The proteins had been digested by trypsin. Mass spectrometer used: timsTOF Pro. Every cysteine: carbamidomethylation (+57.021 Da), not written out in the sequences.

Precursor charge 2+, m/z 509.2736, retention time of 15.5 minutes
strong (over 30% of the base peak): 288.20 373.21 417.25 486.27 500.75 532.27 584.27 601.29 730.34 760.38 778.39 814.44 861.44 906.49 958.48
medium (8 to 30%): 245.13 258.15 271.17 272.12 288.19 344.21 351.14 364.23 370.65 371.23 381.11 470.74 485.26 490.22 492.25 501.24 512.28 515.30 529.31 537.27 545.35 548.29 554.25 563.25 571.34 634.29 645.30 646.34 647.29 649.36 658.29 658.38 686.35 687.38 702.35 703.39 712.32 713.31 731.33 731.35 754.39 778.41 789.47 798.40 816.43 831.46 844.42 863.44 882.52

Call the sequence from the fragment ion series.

The precursor has m/z 509.2736 and charge 2+, which gives a neutral mass of 1016.533 Da.

We read the y series from the C-terminus, starting from water plus a proton (19.018):
y2 288.20: +269.18 = a gap (could be L/I + R, in either order)
y3 417.25: +129.05 = E
y4 532.27: +115.02 = D
y5 647.29: +115.02 = D
y6 760.38: +113.09 = L/I
y7 861.44: +101.06 = T
MH+ exceeds the last y ion by 156.10, corresponding to R

b series, N-terminal residue first, counted from a proton (1.007):
b2 258.15: +257.14 = a gap (could be E + K, or R + T, in either order)
b4 486.27: +228.12 = a gap (could be D + L/I, or E + V, in either order)
b5 601.29: +115.02 = D
b6 730.34: +129.05 = E
From the last b ion up to MH+ less water: 269.19 = a gap (could be L/I + R, in either order)

So far the sequence reads RTLDDE[gap 269.18], with masses in place of the unread parts. L = Leu or Ile.

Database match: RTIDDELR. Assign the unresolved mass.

269.18: LR, 269.185 by calculation
Calculated mass 1016.525 Da; observed 1016.533 Da.

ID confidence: 99%
Peak identities: y2 = 288.20; y3 = 417.25; y4 = 532.27; y5 = 647.29; y6 = 760.38; y7 = 861.44; b2 = 258.15; b4 = 486.27; b5 = 601.29; b6 = 730.34; y2-NH3 = 271.17; b5-NH3 = 584.27; b6-H2O = 712.32; b6-NH3 = 713.31; p-NH3++ = 500.75